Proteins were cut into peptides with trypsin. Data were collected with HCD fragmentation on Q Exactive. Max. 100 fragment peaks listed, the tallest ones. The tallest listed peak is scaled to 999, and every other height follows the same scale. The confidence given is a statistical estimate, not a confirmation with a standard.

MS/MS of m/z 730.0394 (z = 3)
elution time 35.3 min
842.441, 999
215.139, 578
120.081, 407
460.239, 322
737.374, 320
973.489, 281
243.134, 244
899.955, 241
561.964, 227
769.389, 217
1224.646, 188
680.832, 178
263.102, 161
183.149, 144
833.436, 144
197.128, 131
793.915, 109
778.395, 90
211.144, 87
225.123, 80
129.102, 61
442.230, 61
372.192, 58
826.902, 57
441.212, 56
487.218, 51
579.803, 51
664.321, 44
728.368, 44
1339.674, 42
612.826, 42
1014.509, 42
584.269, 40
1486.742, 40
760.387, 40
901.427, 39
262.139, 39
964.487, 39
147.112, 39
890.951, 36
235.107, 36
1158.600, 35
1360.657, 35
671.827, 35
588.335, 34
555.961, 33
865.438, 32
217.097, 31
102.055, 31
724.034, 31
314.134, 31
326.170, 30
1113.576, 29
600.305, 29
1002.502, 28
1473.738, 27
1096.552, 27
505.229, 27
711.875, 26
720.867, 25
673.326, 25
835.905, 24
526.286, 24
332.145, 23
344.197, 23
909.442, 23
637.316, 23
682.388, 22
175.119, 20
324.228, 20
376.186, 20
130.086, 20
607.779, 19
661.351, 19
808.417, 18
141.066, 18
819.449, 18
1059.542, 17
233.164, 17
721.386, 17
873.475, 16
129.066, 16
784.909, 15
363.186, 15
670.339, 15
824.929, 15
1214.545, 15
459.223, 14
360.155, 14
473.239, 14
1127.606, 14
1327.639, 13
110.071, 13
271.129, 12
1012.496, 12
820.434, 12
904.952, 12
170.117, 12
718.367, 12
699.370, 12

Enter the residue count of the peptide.
19 amino acid residues.

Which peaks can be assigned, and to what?
102.055 = a1+ | 110.071 = immonium H | 120.081 = immonium F | 129.102 = y1-H2O+ | 130.086 = y1-NH3+ | 147.112 = y1+ | 183.149 = internal PI-CO | 211.144 = internal PI | 215.139 = a2+ | 225.123 = b2-H2O+ | 235.107 = internal FD-CO | 243.134 = b2+ | 262.139 = y2+ | 263.102 = internal FD | 314.134 = internal PTD | 324.228 = internal PII | 326.170 = internal DPI | 360.155 = internal FDP | 363.186 = y3+ | 372.192 = b3-H2O+ | 376.186 = internal LFD | 442.230 = y4-H2O+ | 460.239 = y4+ | 473.239 = internal LFDP | 487.218 = b4-H2O+ | 505.229 = b4+ | 526.286 = internal PIISD | 579.803 = y10++ | 584.269 = b5-H2O+ | 588.335 = y5+ | 600.305 = y16+++ | 637.316 = y11++ | 671.827 = y12-H2O++ | 680.832 = y12++ | 682.388 = internal PIISDR | 724.034 = precursor-H2O+++ | 728.368 = y13-H2O++ | 737.374 = y13++ | 784.909 = y14-H2O++ | 793.915 = y14++ | 808.417 = y7+ | 833.436 = y15-H2O++ | 842.441 = y15++ | 865.438 = y8+ | 890.951 = y16-H2O++ | 899.955 = y16++ | 904.952 = b16-NH3++ | 964.487 = y17-H2O++ | 973.489 = y17++ | 1002.502 = y9+ | 1012.496 = b9-H2O+ | 1158.600 = y10+ | 1360.657 = y12+ | 1473.738 = y13+

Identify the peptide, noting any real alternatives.
ELFDPIISDRHGGYKPTDK (confident)